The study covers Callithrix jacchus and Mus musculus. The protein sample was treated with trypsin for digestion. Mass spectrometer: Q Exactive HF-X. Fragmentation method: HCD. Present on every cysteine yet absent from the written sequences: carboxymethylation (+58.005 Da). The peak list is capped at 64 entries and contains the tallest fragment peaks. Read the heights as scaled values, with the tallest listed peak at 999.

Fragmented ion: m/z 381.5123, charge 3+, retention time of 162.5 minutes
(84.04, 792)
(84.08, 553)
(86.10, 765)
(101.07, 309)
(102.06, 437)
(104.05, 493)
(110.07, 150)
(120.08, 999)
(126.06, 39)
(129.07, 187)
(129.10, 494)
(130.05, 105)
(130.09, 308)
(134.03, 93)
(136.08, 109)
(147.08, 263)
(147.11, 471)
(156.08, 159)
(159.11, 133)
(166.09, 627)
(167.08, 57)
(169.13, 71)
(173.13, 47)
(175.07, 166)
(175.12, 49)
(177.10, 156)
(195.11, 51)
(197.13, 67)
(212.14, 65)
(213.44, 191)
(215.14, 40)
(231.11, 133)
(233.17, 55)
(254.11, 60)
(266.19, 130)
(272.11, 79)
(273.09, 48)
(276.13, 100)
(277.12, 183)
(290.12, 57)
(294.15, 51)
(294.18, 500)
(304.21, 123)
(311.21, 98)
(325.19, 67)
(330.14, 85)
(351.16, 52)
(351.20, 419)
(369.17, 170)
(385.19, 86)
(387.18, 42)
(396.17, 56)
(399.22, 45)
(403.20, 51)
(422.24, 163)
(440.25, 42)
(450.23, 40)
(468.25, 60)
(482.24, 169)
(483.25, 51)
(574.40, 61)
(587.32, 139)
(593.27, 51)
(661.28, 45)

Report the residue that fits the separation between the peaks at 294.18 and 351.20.
That is a gap of 57.02, so it matches glycine (G) (residue mass 57.02).

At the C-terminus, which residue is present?
Lysine, symbol K.

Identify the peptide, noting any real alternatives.
CKLEEMGFK
Estimated confidence: very strong
Alternatives: -

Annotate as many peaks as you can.
- Imm-E-H2O, 84.04
- Imm-K-NH3, 84.08
- Imm-L/I, 86.10
- Imm-E, 102.06
- Imm-M, 104.05
- Imm-F, 120.08
- y1-H2O, 129.10
- y1-NH3, 130.09
- a1, 134.03
- y1, 147.11
- b2-H2O, 272.11
- b2-NH3, 273.09
- b2, 290.12
- y2, 294.18
- y3, 351.20
- b3-H2O, 385.19
- b3, 403.20
- y4, 482.24
- y5-H2O, 593.27
- b5, 661.28

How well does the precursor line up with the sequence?
Expected m/z 381.5122; deviation +0.3 ppm.

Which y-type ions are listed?
y1, y2, y3 and y4.

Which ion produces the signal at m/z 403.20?
For m/z 403.20, the assignment is b3: the first 3 residues (CKL), charge 1+.